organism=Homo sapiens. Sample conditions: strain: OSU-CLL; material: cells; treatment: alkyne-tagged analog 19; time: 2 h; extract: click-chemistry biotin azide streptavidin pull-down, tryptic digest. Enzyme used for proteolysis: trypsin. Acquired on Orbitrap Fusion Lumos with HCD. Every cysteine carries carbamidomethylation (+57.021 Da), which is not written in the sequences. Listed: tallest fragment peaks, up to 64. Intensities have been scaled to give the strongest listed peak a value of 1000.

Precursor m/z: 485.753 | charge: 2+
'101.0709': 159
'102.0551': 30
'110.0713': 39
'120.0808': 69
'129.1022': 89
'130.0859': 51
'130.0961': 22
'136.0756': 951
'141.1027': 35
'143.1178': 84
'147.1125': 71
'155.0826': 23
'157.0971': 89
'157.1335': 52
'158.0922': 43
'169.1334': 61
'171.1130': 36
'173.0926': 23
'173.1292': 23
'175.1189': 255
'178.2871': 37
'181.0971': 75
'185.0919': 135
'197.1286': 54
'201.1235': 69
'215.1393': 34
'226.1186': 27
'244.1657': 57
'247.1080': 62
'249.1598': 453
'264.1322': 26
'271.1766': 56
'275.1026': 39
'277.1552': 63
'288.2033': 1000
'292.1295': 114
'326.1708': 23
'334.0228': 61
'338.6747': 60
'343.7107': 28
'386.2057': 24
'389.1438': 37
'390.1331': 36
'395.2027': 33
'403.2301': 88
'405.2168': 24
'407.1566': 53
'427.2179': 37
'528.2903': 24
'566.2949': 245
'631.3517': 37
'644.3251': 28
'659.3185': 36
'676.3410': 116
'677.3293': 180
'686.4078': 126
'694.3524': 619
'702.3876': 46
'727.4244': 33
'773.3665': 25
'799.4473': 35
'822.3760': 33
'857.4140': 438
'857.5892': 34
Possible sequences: {"IYQYDLR": 0.99}
Modifications: none
Monoisotopic mass: 969.4920 Da
Matched intensity: 70%
Bonds covered: 6 of 6
Protein: Protein NEDD1 (NEDD1, Q8NHV4)
Protein's organism: Homo sapiens
Neutral mass: 969.491 Da
Order not shown by the fragments: none
Fragment ions:
'101.0709': 159 immonium Q
'102.0551': 30 unassigned
'110.0713': 39 unassigned
'120.0808': 69 unassigned
'129.1022': 89 unassigned
'130.0859': 51 unassigned
'130.0961': 22 unassigned
'136.0756': 951 immonium Y
'141.1027': 35 unassigned
'143.1178': 84 unassigned
'147.1125': 71 unassigned
'155.0826': 23 unassigned
'157.0971': 89 unassigned
'157.1335': 52 unassigned
'158.0922': 43 y1-NH3
'169.1334': 61 unassigned
'171.1130': 36 unassigned
'173.0926': 23 unassigned
'173.1292': 23 unassigned
'175.1189': 255 y1
'178.2871': 37 unassigned
'181.0971': 75 unassigned
'185.0919': 135 unassigned
'197.1286': 54 unassigned
'201.1235': 69 unassigned
'215.1393': 34 unassigned
'226.1186': 27 unassigned
'244.1657': 57 unassigned
'247.1080': 62 unassigned
'249.1598': 453 a2
'264.1322': 26 int(YQ-CO)
'271.1766': 56 y2-NH3
'275.1026': 39 unassigned
'277.1552': 63 b2
'288.2033': 1000 y2
'292.1295': 114 int(YQ)
'326.1708': 23 unassigned
'334.0228': 61 unassigned
'338.6747': 60 y5-H2O(2+)
'343.7107': 28 unassigned
'386.2057': 24 y3-NH3
'389.1438': 37 unassigned
'390.1331': 36 unassigned
'395.2027': 33 unassigned
'403.2301': 88 y3
'405.2168': 24 b3
'407.1566': 53 int(QYD)
'427.2179': 37 unassigned
'528.2903': 24 unassigned
'566.2949': 245 y4
'631.3517': 37 unassigned
'644.3251': 28 unassigned
'659.3185': 36 unassigned
'676.3410': 116 y5-H2O
'677.3293': 180 y5-NH3
'686.4078': 126 unassigned
'694.3524': 619 y5
'702.3876': 46 unassigned
'727.4244': 33 unassigned
'773.3665': 25 unassigned
'799.4473': 35 unassigned
'822.3760': 33 unassigned
'857.4140': 438 y6
'857.5892': 34 unassigned